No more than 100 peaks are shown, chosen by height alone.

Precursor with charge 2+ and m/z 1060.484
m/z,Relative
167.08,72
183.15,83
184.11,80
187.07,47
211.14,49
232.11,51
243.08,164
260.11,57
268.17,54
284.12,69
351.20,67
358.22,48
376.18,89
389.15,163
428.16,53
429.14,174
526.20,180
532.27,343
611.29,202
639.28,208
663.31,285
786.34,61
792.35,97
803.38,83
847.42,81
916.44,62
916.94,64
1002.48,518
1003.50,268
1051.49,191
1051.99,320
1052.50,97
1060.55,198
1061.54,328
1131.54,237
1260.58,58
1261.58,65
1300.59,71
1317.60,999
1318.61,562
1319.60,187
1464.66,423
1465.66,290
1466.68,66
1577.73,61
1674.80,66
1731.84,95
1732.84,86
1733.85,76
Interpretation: QMEGPLFGEEPIEMGVNDK (very high)
Molecular formula: C91H142N22O32S2
Matched intensity: 79%
Cleavages seen: 13 of 18
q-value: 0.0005
Annotated peaks: y3 (376.18); y5 (532.27); y6 (663.31); y7 (792.35); y9 (1002.48); y10 (1131.54); y11 (1260.58); y12 (1317.60); y13 (1464.66); y14 (1577.73); y15 (1674.80); y16 (1731.84); b2 (260.11); b3 (389.15); b7 (803.38); b2-17 (243.08); b4-18 (428.16); b4-17 (429.14); b5-17 (526.20); b6-17 (639.28); b7-17 (786.34); a2 (232.11); p-18(2+) (1051.49); PL-28 internal (183.15); EG internal (187.07); PL internal (211.14); GPL internal (268.17); EGP internal (284.12); p-18(2+)+i (1051.99); p-18(2+)+2i (1052.50); y11+i (1261.58); y12+i (1318.61); y13+i (1465.66); y13+2i (1466.68); y16+i (1732.84); y16+2i (1733.85)

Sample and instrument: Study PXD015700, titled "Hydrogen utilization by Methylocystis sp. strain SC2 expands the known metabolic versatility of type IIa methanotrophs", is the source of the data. Taxonomy: Methylocystis hydrogenophila. Sample conditions: strain: SC2; material: cells. Digest: trypsin. The mass spectrometer used for acquisition was Q Exactive.